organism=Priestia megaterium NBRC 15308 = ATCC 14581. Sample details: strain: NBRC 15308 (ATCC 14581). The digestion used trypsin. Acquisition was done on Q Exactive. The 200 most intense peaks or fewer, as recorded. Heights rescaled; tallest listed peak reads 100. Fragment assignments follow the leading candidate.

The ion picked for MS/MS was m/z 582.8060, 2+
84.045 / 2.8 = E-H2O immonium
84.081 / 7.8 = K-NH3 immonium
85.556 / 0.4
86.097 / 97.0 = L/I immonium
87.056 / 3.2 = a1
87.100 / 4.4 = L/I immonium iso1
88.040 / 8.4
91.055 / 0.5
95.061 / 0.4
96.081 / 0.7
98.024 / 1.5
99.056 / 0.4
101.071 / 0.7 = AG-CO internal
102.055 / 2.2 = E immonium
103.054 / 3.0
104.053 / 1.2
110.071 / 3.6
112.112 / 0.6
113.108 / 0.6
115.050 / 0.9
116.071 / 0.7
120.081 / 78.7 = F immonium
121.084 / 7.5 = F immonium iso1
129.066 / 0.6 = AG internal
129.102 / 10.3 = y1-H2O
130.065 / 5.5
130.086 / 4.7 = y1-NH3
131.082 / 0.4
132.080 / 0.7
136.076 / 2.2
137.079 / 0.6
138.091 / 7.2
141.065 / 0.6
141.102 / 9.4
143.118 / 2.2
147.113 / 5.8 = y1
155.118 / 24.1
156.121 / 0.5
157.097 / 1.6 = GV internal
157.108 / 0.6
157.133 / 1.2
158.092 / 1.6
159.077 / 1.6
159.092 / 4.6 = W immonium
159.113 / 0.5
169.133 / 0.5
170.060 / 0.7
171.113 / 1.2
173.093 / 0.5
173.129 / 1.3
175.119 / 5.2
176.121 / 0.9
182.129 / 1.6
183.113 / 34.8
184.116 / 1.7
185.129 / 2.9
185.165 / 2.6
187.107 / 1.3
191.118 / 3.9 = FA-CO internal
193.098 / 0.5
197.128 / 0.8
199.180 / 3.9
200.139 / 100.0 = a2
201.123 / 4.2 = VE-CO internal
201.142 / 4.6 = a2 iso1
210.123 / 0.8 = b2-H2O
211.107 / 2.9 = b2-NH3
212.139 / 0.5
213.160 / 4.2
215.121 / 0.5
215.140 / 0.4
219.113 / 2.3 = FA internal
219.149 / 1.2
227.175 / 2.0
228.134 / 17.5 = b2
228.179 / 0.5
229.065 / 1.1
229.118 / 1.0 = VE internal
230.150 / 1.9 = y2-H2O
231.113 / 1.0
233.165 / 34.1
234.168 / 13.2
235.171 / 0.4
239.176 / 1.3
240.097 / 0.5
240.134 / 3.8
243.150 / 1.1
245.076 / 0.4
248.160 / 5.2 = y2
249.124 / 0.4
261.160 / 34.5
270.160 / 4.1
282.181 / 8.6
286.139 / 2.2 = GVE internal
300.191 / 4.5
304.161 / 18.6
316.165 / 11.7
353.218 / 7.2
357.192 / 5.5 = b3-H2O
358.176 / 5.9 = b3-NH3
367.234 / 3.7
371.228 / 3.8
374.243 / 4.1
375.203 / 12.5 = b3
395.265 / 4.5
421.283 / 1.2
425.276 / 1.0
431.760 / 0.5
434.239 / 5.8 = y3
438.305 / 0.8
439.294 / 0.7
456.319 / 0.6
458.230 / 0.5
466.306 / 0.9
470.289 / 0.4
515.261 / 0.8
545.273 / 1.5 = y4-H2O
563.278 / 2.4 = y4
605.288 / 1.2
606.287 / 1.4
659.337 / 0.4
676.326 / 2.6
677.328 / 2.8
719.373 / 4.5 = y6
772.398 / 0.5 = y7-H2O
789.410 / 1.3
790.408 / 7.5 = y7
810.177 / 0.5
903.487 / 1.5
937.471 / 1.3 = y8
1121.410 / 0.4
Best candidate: NLFAGVEWTK (0.99)
PTMs: none
Theoretical neutral mass: 1163.5975 Da
Bonds covered: 7 of 9
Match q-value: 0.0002
From protein: D-3-phosphoglycerate dehydrogenase (BG04_4795, A0A0B6AKI6)
Measured neutral mass: 1163.597 Da
Stretches of unproven order: N1-L2, G5-V6
Looks chimeric with: IFLLASVDER [z=2] - y1 175.12, b2 261.16, y2 304.16, b3 374.24, y5 605.29, y6 676.33, y7 789.41